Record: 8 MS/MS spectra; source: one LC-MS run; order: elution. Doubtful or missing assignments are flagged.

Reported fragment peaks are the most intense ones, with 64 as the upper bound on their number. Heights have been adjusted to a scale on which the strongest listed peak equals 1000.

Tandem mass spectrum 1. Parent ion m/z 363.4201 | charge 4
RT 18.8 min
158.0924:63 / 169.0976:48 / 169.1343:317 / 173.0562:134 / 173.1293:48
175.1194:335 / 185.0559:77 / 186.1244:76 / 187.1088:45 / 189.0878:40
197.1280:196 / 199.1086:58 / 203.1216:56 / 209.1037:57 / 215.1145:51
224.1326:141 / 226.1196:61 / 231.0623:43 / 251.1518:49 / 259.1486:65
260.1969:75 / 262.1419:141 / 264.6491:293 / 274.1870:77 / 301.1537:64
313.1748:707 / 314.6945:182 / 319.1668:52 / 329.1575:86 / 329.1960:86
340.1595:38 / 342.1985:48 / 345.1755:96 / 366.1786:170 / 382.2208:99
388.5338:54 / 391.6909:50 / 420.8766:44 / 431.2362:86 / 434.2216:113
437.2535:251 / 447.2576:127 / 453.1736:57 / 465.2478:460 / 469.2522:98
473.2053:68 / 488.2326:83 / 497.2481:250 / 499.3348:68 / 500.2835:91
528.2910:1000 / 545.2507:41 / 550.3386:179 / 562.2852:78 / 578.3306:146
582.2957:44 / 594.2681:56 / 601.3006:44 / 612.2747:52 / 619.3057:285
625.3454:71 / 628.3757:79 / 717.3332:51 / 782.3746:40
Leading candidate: GDDGRPAYGDGKDK (99%)
PTMs: none | Monoisotopic mass: 1449.6484 Da | Precursor mass error: +2.0 ppm
Assignments: b2 at 173.0562 | y3-17^2 at 187.1088 | y4^2 at 224.1326 | y2 at 262.1419 | y6-18^2 at 301.1537 | y11^3 at 388.5338 | y7^2 at 391.6909 | y4 at 447.2576 | y5 at 562.2852 | y11^2 at 582.2957 | y6-18 at 601.3006 | y6 at 619.3057 | y7 at 782.3746

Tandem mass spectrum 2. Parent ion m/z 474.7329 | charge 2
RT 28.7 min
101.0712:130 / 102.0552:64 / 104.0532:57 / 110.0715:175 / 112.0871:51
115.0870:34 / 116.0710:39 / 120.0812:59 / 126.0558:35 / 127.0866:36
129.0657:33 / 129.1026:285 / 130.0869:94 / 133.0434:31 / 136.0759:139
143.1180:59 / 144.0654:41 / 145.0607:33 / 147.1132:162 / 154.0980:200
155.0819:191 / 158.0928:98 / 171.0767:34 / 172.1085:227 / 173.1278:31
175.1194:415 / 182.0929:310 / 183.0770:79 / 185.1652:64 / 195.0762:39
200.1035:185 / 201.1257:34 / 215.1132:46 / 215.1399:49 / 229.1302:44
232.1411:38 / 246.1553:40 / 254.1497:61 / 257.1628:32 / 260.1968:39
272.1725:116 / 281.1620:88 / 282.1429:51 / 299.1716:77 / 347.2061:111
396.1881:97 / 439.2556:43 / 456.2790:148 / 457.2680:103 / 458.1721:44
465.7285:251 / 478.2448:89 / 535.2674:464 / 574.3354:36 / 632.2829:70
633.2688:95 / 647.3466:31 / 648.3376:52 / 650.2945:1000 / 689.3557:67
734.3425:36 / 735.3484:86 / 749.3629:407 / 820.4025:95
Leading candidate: QAVN(deam)GMTAR (99%)
PTMs: deamidation on N4 | Monoisotopic mass: 947.4495 Da | Precursor mass error: +1.9 ppm
Assignments: a1 at 101.0712 | immonium M at 104.0532 | immonium R-17 at 112.0871 | y1-17 at 158.0928 | a2 at 172.1085 | y1 at 175.1194 | b2-18 at 182.0929 | b2-17 at 183.0770 | b2 at 200.1035 | y2-17 at 229.1302 | y2 at 246.1553 | b3-18 at 281.1620 | b3-17 at 282.1429 | b3 at 299.1716 | y3 at 347.2061 | b4-18 at 396.1881 | parent-18^2 at 465.7285 | y4 at 478.2448 | y5 at 535.2674 | y6-18 at 632.2829 | y6-17 at 633.2688 | y6 at 650.2945 | y7 at 749.3629 | y8 at 820.4025

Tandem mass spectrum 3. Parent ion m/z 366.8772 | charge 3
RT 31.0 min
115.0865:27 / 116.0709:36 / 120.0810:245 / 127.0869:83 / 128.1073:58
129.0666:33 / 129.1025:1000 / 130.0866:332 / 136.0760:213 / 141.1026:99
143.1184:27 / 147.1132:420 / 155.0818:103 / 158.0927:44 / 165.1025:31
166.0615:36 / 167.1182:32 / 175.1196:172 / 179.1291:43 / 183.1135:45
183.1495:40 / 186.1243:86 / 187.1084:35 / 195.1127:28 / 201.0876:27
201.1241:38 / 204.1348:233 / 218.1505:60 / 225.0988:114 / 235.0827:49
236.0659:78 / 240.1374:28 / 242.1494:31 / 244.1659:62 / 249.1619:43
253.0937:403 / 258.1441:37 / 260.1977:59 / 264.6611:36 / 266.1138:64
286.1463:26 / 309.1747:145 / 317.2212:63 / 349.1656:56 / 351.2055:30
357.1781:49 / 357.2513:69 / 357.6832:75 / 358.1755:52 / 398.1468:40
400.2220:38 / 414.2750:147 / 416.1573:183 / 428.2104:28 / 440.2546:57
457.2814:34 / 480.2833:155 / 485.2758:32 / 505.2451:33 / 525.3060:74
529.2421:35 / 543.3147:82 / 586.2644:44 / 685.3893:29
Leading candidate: (cam)-VKEAAEGPLK (50%); or VK(cam)EAAEGPLK (20%)
Same sequence; the site is what is uncertain.
Assignments, assuming the first: a1 at 129.1025 | y1-17 at 130.0866 | y1 at 147.1132 | y3^2 at 179.1291 | y2 at 260.1977 | y3 at 357.2513 | internal-KEAA at 400.2220 | y4 at 414.2750 | a4 at 457.2814 | b4 at 485.2758 | y5-18 at 525.3060 | y5 at 543.3147 | y7 at 685.3893

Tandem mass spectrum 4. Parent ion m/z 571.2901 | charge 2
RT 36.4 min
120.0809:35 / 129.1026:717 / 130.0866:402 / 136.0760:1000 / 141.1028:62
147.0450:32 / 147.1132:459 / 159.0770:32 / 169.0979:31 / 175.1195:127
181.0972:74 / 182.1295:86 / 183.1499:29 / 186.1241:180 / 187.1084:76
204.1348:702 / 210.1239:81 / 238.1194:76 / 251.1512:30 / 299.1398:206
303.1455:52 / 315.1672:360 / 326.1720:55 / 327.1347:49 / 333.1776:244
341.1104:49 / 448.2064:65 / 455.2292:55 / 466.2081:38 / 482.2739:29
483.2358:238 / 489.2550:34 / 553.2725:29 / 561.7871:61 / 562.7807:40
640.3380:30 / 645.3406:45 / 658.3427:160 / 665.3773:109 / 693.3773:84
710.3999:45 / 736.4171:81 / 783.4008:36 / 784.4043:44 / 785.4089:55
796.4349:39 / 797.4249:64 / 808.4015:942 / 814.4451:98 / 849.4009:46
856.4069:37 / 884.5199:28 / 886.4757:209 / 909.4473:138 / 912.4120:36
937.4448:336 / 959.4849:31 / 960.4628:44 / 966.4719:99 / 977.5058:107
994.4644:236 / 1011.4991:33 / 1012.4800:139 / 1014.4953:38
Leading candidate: YYRPLDEGK via the M+1 peak (99%)
PTMs: none | Monoisotopic mass: 1139.5611 Da
Assignments: y1-18 at 129.1026 | y1-17 at 130.0866 | immonium Y at 136.0760 | y1 at 147.1132 | y2-18 at 186.1241 | y2-17 at 187.1084 | y2 at 204.1348 | a2 at 299.1398 | y3-18 at 315.1672 | internal-PLD at 326.1720 | b2 at 327.1347 | y3 at 333.1776 | y4 at 448.2064 | b3-17 at 466.2081 | internal-RPLD at 482.2739 | b3 at 483.2358 | y8^2 at 489.2550 | parent-18^2 at 561.7871 | y6-18 at 640.3380 | y6 at 658.3427 | a5 at 665.3773 | b5 at 693.3773 | y7-18 at 796.4349 | y7-17 at 797.4249 | b6 at 808.4015 | y7 at 814.4451 | a7 at 909.4473 | b7 at 937.4448 | a8 at 966.4719 | y8 at 977.5058 | b8 at 994.4644

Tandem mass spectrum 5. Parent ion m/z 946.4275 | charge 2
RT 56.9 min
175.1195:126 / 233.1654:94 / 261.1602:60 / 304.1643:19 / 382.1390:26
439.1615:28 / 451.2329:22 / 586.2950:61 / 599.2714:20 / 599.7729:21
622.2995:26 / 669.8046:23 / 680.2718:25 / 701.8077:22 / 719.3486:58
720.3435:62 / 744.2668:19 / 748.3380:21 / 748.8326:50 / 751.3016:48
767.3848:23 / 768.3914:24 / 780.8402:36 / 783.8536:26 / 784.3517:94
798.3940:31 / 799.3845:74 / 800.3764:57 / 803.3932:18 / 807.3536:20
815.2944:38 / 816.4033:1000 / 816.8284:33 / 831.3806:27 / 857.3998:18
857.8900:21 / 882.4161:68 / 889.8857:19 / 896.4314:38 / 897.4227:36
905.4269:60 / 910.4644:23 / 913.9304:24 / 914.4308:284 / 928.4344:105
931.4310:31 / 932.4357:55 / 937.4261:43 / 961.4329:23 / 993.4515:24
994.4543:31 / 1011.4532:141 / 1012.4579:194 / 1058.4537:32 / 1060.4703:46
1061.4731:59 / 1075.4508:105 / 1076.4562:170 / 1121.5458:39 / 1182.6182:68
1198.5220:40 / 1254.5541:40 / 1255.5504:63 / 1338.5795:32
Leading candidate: LFAGTM(ox)GHEDPPGNFER via the M+1 peak (99%)
PTMs: oxidation on M6 | Monoisotopic mass: 1889.8366 Da
Assignments: y1 at 175.1195 | a2 at 233.1654 | b2 at 261.1602 | y2 at 304.1643 | internal-HED at 382.1390 | internal-GHED at 439.1615 | y3 at 451.2329 | y10^2 at 599.2714 | y10^2 M+1 at 599.7729 | y5 at 622.2995 | y6 at 719.3486 | b8-64 at 767.3848 | b8-64 M+1 at 768.3914 | y7-18 at 798.3940 | y7-17 at 799.3845 | a8 at 803.3932 | y7 at 816.4033 | b8 at 831.3806 | b9-64 at 896.4314 | parent-64^2 at 913.9304 | parent-64^2 M+1 at 914.4308 | y8 at 931.4310 | y8 M+1 at 932.4357 | parent-17^2 at 937.4261 | b10-64 at 1011.4532 | b10-64 M+1 at 1012.4579 | y9 at 1060.4703 | y9 M+1 at 1061.4731 | b10 at 1075.4508 | b10 M+1 at 1076.4562 | y11 at 1254.5541 | y11 M+1 at 1255.5504

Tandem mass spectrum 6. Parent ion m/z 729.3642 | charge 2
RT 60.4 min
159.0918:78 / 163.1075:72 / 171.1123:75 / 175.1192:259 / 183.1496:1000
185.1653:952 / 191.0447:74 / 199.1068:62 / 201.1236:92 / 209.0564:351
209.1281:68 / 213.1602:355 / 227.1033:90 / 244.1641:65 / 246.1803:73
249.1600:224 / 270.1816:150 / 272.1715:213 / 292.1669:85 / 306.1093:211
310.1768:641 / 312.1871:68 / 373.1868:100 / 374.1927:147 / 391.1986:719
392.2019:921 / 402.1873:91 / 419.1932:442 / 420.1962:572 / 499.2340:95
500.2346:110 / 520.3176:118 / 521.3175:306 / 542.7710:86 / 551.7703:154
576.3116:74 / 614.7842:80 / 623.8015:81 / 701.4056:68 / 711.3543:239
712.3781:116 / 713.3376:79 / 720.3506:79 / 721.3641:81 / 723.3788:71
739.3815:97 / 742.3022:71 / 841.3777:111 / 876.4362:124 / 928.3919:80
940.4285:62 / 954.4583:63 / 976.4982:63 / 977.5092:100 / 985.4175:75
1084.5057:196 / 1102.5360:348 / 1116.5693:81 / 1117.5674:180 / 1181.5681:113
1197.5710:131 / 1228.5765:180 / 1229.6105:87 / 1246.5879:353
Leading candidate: YIGM(ox)SSEATVLGGR via the M+1 peak (25%); or GLTAREFNSYGSR (5%)
Different peptides fit this precursor.
Assignments, assuming the first: y1 at 175.1192 | a2 at 249.1600 | parent-17^2 at 720.3506 | y10 at 976.4982 | y10 M+1 at 977.5092 | y12-64 at 1116.5693 | y12-64 M+1 at 1117.5674

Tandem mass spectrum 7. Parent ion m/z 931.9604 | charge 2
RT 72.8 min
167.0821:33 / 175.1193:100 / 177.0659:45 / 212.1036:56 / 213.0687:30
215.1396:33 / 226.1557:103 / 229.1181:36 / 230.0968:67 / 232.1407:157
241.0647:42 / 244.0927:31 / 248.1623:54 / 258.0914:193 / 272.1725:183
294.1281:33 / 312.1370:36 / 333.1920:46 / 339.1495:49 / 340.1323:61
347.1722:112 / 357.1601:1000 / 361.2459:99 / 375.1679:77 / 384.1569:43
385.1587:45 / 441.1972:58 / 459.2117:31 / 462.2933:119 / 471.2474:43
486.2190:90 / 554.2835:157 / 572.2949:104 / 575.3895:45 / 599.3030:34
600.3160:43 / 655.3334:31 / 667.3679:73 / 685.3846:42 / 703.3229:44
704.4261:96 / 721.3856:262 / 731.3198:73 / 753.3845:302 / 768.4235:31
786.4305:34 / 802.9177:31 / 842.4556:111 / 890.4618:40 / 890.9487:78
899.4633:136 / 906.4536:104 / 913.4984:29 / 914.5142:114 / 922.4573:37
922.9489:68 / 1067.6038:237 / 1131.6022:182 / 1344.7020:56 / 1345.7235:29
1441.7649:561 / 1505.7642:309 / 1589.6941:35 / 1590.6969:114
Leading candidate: C(cam)PVPGGYPKPTISWM(ox)R via the M+1 peak (70%); or C(cam)PVPGGYPKPTISW(ox)MR via the M+1 peak (10%)
Same sequence; the site is what is uncertain.
Assignments, assuming the first: y1 at 175.1193 | internal-PGG at 212.1036 | a2 at 230.0968 | b2 at 258.0914 | b3-18 at 339.1495 | b3 at 357.1601 | internal-PGGY at 375.1679 | internal-PGGYPK at 600.3160 | a7 at 703.3229 | y13-64^2 at 721.3856 | b7 at 731.3198 | y13^2 at 753.3845 | y14^2 at 802.9177 | y7-64 at 842.4556 | parent-64^2 at 899.4633 | y7 at 906.4536 | parent-18^2 at 922.4573 | parent-17^2 at 922.9489 | y9-64 at 1067.6038 | y9 at 1131.6022 | y12-64 at 1344.7020 | y13-64 at 1441.7649 | y13 at 1505.7642

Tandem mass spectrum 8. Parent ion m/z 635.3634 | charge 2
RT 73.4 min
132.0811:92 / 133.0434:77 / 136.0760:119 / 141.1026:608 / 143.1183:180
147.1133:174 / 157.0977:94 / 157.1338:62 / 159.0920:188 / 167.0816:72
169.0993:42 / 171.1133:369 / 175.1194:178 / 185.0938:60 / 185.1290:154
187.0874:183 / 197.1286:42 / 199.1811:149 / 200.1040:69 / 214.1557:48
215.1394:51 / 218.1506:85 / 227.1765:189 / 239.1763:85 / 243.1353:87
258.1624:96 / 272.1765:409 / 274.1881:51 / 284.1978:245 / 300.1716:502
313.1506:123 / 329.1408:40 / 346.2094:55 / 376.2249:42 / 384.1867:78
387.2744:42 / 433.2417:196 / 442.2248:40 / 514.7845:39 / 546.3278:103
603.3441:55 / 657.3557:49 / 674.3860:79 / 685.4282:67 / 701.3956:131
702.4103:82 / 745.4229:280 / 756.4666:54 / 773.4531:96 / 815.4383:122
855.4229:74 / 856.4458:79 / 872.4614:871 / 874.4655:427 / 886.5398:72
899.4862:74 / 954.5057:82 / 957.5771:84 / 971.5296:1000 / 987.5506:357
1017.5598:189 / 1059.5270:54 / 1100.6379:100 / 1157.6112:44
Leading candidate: (ac)-AAQALAVNISAAK (35%)
Assignments: y1 at 147.1133 | a2 at 157.0977 | b2-18 at 167.0816 | b2 at 185.0938 | y2 at 218.1506 | b3 at 313.1506 | y4 at 376.2249 | b4 at 384.1867 | y6 at 603.3441 | y7 at 702.4103 | y8 at 773.4531 | y9 at 886.5398 | y10 at 957.5771

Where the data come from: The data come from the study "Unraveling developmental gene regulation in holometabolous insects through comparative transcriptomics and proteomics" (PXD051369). Taxon: Bombyx mori. Sample conditions: material: whole animal; time: pupa, day 3 post-pupation; stage: pupa. Digestion protease: trypsin. Fragment spectra were generated by HCD and measured on Orbitrap Exploris 480.